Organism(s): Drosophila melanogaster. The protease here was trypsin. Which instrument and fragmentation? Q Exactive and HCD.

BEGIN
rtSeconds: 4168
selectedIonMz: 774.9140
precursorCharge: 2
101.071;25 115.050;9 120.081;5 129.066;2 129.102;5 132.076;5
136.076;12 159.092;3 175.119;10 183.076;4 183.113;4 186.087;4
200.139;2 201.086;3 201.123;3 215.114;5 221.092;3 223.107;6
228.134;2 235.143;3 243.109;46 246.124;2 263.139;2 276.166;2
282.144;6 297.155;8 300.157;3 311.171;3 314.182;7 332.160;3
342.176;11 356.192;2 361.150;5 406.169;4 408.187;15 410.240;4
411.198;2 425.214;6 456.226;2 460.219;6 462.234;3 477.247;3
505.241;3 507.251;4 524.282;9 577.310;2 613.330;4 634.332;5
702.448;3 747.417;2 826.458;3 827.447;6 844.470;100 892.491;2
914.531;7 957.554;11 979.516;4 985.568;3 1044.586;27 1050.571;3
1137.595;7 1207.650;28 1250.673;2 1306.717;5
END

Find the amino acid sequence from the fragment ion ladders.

Given a precursor m/z of 774.9140 and a charge of 2+, the neutral mass equals 1547.813 Da.

Take water plus a proton (19.018) as the start and read the y series from the C-terminus:
y1 175.119: +156.101 = R
y2 276.166: +101.047 = T
y? 577.310: +301.144 = unidentified residues
y? 634.332: +57.022 = G
y? 747.417: +113.085 = L/I
y? 844.470: +97.053 = P
y? 957.554: +113.084 = L/I
y? 1044.586: +87.032 = S
y? 1207.650: +163.064 = Y
y? 1306.717: +99.067 = V
Mass difference, last y ion to MH+: 242.10 = possibly N + Q

The b series goes from the N-terminus, and its starting value is a proton (1.007):
b? 115.050: +114.043 = a mass that would fit N, or G + G
b? 243.109: +128.059 = Q
b? 342.176: +99.067 = V
b? 505.241: +163.065 = Y

From these steps alone: [114.043]QVYSLPLG[301.144]TR. Leu and Ile weigh the same, so both are written L.

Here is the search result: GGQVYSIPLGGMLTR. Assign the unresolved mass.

GG weighs 114.043, for the gap of 114.043.
GML weighs 301.146, for the gap of 301.144.
Total: 1547.813 Da calculated, 1547.813 Da from the precursor.

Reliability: 0.99
Assignments: 101.071: Imm-Q; 115.050: b2; 136.076: Imm-Y; 175.119: y1; 183.113: internal SI-18; 186.087: internal GQ; 200.139: internal QV-28; 201.123: internal SI; 215.114: a3; 228.134: internal QV; 235.143: internal VY-28; 243.109: b3; 263.139: internal VY; 276.166: y2; 314.182: a4; 342.176: b4; 456.226: internal PLGGM; 477.247: a5; 505.241: b5; 577.310: y5; 634.332: y6; 747.417: y7; 826.458: y8-18; 827.447: y8-17; 844.470: y8; 957.554: y9; 1044.586: y10; 1207.650: y11; 1306.717: y12